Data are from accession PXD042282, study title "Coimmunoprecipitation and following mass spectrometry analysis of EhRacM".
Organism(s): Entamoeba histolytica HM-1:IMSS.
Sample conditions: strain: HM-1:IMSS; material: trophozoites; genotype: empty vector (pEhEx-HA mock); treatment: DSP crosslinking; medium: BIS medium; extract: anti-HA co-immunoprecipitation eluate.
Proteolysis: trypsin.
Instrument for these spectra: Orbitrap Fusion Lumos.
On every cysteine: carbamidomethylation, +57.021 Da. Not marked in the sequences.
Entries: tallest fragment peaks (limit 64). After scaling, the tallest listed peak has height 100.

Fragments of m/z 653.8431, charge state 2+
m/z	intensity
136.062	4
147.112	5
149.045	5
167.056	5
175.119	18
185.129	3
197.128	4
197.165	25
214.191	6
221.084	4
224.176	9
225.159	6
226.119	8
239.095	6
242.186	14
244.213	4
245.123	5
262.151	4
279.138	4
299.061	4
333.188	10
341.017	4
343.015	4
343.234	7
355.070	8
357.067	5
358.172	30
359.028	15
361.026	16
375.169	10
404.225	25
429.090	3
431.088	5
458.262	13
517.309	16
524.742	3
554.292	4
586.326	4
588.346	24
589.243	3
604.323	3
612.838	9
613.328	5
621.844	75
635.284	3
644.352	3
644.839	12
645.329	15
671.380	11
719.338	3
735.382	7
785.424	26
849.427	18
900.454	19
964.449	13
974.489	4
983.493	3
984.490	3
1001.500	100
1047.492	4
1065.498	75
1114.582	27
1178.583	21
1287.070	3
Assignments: y(10)-CH4SO 1001.500; y(10) 1065.498; parent-CH4SO^2 621.844; y(11)-CH4SO 1114.582; y(8)-CH4SO 785.424; y(4) 404.225; y(6) 588.346; y(11) 1178.583; y(9)-CH4SO 900.454; y(8) 849.427; y(1) 175.119; y(5) 517.309; parent-NH3^2 645.329; b(2) 242.186; b(4) 458.262; y(9) 964.449; parent-H2O^2 644.839; y(7)-CH4SO 671.380; y(3) 333.188; b(2)-H2O 224.176; b(3) 343.234; y(7) 735.382; b(2)-NH3 225.159; a(2) 214.191; y(2)-NH3 245.123; y(10)-H2O 1047.492; y(2) 262.151; b(9) 974.489; b(5)-H2O 554.292; internal AI 185.129; y(10)-NH3^2 524.742; b(6) 719.338
ID: KITDNM(ox)AIAASR
Estimated confidence: almost certain, 99%
Other candidates: none
Modifications: oxidation on M6
Molecular formula: C53H95N17O19S
Precursor error: +0.4 ppm
Matched intensity: 73%
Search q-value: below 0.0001